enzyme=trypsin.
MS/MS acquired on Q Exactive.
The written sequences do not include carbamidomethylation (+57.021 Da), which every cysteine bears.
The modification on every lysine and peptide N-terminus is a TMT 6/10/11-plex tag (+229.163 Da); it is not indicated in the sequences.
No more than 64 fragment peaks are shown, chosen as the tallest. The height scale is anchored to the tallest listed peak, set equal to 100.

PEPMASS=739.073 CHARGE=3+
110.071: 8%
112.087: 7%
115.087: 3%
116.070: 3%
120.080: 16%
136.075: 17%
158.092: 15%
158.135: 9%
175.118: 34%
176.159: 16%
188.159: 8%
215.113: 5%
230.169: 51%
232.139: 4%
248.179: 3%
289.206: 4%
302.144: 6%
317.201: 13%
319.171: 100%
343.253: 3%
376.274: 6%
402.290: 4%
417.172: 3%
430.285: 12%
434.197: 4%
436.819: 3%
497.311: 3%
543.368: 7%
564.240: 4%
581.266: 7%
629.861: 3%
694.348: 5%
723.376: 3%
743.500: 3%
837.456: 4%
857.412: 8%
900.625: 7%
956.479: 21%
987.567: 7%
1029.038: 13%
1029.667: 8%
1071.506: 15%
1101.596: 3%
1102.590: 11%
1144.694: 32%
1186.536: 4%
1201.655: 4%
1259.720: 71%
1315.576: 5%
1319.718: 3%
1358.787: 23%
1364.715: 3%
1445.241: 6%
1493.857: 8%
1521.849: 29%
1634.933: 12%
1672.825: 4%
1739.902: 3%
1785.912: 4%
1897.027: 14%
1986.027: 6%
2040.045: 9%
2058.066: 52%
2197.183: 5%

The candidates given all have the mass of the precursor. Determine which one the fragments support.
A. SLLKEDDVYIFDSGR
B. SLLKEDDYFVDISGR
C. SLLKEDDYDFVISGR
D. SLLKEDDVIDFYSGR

Candidate A.

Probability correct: 99%
Fragment assignments: y3 319.17, b7 1259.72, tag ion 230.17, y1 175.12, b6 1144.69, b9 1521.85, b8 1358.79, y8 956.48, immonium Y 136.08, immonium F 120.08, y9 1071.51, y1-NH3 158.09, b12 1897.03, b1 317.20, b2 430.29, b10 1634.93, y7 857.41, a9 1493.86, b5 1029.67, immonium R-NH3 112.09, y5 581.27, b3 543.37, b4 900.63, y3-NH3 302.14, y6 694.35, y2-NH3 215.11, y11 1315.58, y10 1186.54, a2 402.29, y4 434.20, y13 1785.91, y2 232.14, y12 1672.83, y5-NH3 564.24, a1 289.21, y4-NH3 417.17